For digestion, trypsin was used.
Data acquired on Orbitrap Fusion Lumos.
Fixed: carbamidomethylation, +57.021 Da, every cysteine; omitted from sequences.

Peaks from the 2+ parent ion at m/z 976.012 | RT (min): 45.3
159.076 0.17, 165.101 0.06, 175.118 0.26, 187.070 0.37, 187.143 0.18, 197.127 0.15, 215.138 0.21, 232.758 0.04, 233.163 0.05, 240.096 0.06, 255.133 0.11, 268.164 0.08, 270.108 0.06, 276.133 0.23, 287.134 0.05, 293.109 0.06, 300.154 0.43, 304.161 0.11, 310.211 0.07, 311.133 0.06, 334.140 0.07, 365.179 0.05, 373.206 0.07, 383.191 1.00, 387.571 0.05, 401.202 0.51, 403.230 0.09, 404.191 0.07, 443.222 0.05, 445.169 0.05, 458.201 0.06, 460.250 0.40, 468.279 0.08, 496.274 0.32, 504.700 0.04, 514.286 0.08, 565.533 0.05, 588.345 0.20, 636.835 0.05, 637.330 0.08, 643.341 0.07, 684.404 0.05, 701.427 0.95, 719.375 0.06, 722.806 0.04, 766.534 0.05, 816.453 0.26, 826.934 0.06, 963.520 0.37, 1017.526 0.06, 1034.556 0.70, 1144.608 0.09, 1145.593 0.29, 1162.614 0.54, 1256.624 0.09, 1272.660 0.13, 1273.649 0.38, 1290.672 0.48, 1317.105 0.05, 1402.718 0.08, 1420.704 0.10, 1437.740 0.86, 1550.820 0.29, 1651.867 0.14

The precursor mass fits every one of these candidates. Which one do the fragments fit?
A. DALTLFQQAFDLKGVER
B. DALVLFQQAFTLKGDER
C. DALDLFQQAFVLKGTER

Answer: A (DALTLFQQAFDLKGVER). Matched b and y ion counts: 19 for A, 5 for B and 5 for C.

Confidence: near certain
Fragment matches:
175.12	y1
304.16	y2
403.23	y3
460.25	y4
588.35	y5
701.43	y6
816.45	y7
963.52	y8
1034.56	y9
1162.61	y10
1290.67	y11
1437.74	y12
719.38	y12^2
1550.82	y13
1651.87	y14
187.07	b2
300.15	b3
401.20	b4
514.29	b5
287.13	y2-17
443.22	y4-17
684.40	y6-17
1017.53	y9-17
1144.61	y10-18
1145.59	y10-17
1272.66	y11-18
1273.65	y11-17
636.84	y11-18^2
637.33	y11-17^2
1420.70	y12-17
383.19	b4-18
496.27	b5-18
643.34	b6-18
159.08	a2
373.21	a4
187.14	int LT-28
197.13	int LT-18
215.14	int LT
276.13	int FQ
334.14	int AFD
404.19	int FQQ